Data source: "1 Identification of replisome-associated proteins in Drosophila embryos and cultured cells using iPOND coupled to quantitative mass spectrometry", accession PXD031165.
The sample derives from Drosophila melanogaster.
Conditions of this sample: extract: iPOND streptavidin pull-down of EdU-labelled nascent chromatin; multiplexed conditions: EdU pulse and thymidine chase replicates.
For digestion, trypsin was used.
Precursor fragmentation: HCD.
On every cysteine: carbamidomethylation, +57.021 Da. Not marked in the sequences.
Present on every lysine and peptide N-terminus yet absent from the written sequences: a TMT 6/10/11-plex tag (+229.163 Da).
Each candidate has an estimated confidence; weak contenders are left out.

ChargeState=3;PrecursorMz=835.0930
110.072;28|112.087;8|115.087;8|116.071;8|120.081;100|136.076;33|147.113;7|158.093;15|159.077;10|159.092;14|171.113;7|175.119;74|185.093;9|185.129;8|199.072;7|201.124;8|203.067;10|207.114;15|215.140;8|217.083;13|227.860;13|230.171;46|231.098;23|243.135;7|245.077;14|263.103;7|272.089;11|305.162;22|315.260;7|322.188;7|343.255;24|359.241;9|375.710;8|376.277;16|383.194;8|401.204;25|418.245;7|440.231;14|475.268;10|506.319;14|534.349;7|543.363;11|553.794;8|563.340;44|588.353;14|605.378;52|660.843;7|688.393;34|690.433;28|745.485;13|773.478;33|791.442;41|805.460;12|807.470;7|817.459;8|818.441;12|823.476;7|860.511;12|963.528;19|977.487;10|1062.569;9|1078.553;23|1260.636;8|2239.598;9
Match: LYGPLSSDESFDSADFALLAR
Confidence: confident
Chemical formula: C110[13C]4H172N25[15N]O37
Theoretical neutral mass: 2502.2481 Da
Precursor mass error: +3.6 ppm
Share of listed intensity explained: 56%
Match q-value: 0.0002
Source protein: UDP-glucose:glycoprotein glucosyltransferase (Uggt, Q09332)
Protein positions: 876-896
Taxon: Drosophila melanogaster
Precursor neutral mass: 2502.257 Da
Stretches of unproven order: P4-L5, S7-D8, E9-F11, S13-A14, A17-L18, L19-A20
Assigned peaks: 112.087 is immonium R-NH3, 120.081 is immonium F, 136.076 is immonium Y, 158.093 is y1-NH3, 159.077 is internal SA, 175.119 is y1, 185.129 is internal AL, 199.072 is internal ES-H2O, 201.124 is internal LS, 203.067 is internal SD, 217.083 is internal ES, 230.171 is tag ion, 245.077 is internal DE, 263.103 is internal FD, 315.260 is a1, 343.255 is b1, 359.241 is y3, 506.319 is b2, 543.363 is y5, 563.340 is b3, 690.433 is y6, 745.485 is a5, 773.478 is b5, 805.460 is y7, 860.511 is b6, 963.528 is y9, 1062.569 is b8, 1078.553 is y10, 1260.636 is b10-H2O